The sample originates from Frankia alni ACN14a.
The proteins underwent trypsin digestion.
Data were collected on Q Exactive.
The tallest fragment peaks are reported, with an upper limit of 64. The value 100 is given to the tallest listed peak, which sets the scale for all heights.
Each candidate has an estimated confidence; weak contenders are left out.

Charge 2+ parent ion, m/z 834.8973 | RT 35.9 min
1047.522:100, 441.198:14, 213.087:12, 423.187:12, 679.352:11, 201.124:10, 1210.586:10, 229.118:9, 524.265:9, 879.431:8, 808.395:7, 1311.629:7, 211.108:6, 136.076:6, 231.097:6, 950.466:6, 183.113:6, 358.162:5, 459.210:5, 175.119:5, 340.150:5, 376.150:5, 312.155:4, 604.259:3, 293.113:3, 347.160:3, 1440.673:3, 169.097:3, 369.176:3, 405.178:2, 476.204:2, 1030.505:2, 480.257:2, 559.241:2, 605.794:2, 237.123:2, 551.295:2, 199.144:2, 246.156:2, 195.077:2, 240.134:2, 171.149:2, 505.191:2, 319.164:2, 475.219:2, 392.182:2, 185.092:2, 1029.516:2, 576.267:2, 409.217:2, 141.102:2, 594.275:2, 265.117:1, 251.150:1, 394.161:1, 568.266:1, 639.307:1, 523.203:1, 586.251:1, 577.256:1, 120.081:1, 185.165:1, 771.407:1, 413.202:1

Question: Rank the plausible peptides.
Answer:
  EVETYPAAEGAAAYAR (firm)

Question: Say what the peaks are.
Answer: [(175.119, "y1"), (246.156, "y2"), (409.217, "y3"), (480.257, "y4"), (551.295, "y5"), (679.352, "y7"), (808.395, "y8"), (879.431, "y9"), (950.466, "y10"), (1047.522, "y11"), (524.265, "y11 2+"), (1210.586, "y12"), (605.794, "y12 2+"), (1311.629, "y13"), (1440.673, "y14"), (229.118, "b2"), (358.162, "b3"), (459.210, "b4"), (1029.516, "y11-H2O"), (211.108, "b2-H2O"), (340.150, "b3-H2O"), (441.198, "b4-H2O"), (604.259, "b5-H2O"), (201.124, "a2"), (141.102, "int. PA-CO"), (169.097, "int. PA"), (213.087, "int. ET-H2O"), (231.097, "int. ET"), (237.123, "int. TY-CO"), (240.134, "int. PAA"), (265.117, "int. TY"), (369.176, "int. PAAE"), (376.150, "int. ETY-H2O"), (394.161, "int. ETY"), (136.076, "Y immonium")]

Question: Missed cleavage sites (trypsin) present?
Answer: No site was missed.

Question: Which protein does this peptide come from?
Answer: Oxidoreductase (FRAAL4891, Q0RG57), residues 281 to 296.